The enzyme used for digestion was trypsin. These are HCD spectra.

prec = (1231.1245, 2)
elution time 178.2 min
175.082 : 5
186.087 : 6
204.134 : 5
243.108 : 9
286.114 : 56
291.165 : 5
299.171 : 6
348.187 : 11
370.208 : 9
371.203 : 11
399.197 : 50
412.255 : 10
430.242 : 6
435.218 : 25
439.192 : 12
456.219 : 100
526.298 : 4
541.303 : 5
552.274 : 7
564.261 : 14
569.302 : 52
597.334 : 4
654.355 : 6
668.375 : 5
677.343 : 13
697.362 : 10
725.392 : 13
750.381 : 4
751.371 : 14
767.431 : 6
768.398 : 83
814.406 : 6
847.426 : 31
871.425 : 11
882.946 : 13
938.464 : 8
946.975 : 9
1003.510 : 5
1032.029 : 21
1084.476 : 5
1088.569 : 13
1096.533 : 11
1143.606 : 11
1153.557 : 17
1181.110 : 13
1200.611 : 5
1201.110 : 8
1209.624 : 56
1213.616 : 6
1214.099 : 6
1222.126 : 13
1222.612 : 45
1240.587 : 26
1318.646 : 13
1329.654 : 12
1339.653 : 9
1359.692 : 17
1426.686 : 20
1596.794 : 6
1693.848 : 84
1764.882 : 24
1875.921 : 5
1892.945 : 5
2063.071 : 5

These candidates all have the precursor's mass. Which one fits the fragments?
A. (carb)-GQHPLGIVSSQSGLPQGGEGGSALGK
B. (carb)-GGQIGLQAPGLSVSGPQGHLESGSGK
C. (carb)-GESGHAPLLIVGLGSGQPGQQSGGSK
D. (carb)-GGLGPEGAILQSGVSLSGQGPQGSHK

B

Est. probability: 99%
Annotated peaks: {"186.087": "GQ internal", "204.134": "y2+", "286.114": "b3+", "291.165": "y3+", "299.171": "GQI internal", "348.187": "y4+", "370.208": "GLQA internal", "371.203": "a4+", "399.197": "b4+", "412.255": "QIGL internal", "435.218": "y5+", "439.192": "b5-NH3+", "456.219": "b5+", "552.274": "b6-NH3+", "564.261": "y6+", "569.302": "b6+", "677.343": "y7+", "697.362": "b7+", "750.381": "b8-H2O+", "751.371": "b8-NH3+", "768.398": "b8+", "814.406": "y8+", "847.426": "y18++", "871.425": "y9+", "882.946": "y19++", "938.464": "y20-NH3++", "946.975": "y20++", "1003.510": "y21++", "1032.029": "y22++", "1088.569": "y23++", "1096.533": "y11+", "1153.557": "y12+", "1181.110": "y25++", "1222.126": "prec-H2O++", "1222.612": "prec-NH3++", "1240.587": "y13+", "1339.653": "y14+", "1426.686": "y15+", "1596.794": "y17+", "1693.848": "y18+", "1764.882": "y19+", "1875.921": "y20-NH3+", "1892.945": "y20+"}